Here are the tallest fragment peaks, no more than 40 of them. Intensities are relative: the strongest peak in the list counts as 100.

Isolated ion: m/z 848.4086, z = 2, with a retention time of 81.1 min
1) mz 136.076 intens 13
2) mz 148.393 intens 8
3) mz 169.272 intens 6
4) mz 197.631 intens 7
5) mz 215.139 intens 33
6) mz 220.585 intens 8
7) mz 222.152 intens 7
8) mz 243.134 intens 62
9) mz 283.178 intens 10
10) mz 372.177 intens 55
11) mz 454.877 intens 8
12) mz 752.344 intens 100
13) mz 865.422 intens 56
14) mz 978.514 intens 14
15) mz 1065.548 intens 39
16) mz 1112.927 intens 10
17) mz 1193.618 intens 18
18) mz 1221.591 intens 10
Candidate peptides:
1) LEEMQSILPSYEEK - 0.99
Chemical formula: C74H118N16O27S | Error: -2.7 ppm | From protein: Uncharacterized protein YceH (yceH, O34833) | Location: 177-190 | Species: Bacillus subtilis | Neutral mass: 1694.803 Da
Explained peaks: 136.076 -> immonium Y, 215.139 -> a2, 243.134 -> b2, 372.177 -> b3, 752.344 -> y6, 865.422 -> y7, 978.514 -> y8, 1065.548 -> y9

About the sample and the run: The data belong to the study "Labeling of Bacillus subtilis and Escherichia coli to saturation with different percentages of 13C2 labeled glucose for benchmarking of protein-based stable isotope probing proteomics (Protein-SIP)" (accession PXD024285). The study covers Escherichia coli and Bacillus subtilis subsp. subtilis 6051-HGW. Proteins were subjected to digestion with trypsin. Fragmentation was carried out by HCD, with Q Exactive Plus as the instrument.